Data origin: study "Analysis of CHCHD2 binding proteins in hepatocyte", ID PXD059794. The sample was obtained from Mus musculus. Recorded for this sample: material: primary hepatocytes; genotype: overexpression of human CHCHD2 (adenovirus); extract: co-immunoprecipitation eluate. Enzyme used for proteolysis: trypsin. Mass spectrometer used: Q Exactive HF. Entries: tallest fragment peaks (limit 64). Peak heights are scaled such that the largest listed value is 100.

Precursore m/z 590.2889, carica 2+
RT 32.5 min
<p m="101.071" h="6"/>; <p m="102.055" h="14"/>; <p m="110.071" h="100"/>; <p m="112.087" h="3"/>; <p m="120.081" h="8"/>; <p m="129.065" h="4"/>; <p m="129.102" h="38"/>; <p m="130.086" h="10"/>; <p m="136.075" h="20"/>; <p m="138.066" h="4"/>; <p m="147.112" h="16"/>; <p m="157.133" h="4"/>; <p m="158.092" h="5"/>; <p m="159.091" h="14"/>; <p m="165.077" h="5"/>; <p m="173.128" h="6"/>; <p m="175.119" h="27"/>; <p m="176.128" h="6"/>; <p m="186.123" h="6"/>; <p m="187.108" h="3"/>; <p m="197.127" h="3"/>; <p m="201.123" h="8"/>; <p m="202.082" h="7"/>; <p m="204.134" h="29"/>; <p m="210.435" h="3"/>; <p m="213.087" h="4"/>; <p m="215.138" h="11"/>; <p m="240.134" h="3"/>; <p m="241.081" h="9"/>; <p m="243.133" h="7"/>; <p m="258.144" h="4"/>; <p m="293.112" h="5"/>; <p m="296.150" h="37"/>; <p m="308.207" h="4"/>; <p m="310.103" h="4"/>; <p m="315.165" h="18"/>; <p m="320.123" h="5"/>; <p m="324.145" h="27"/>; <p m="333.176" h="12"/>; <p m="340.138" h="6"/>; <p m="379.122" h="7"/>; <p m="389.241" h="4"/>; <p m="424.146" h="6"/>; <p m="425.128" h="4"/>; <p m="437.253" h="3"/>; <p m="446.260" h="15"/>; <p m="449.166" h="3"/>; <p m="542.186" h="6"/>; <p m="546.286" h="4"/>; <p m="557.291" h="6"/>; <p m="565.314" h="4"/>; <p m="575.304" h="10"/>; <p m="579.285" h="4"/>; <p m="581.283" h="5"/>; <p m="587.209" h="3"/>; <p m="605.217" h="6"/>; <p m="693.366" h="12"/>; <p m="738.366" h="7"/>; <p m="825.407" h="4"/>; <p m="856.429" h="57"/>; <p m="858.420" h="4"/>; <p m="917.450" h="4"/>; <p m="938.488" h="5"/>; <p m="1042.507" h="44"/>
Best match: HWYQQYVR
Estimated confidence: 99%
PTMs: none
Formula: C56H74N16O13
Matched intensity: 50%
Backbone bonds with an ion: 6 of 7
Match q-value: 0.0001
Protein: 2'-5'-oligoadenylate synthase-like protein 1 (Oasl1, Q8VI94)
Species: Mus musculus
Order not shown by the fragments: Y6-V7
Annotated peaks:
mz,ion
110.071,H immonium
856.429,y_6
1042.507,y_7
296.150,a_2
175.119,y_1
324.145,b_2
136.075,Y immonium
159.091,W immonium
693.366,y_5
101.071,Q immonium
581.283,precursor-H2O 2+
158.092,y_1-NH3
565.314,y_4
112.087,R-NH3 immonium
437.253,y_3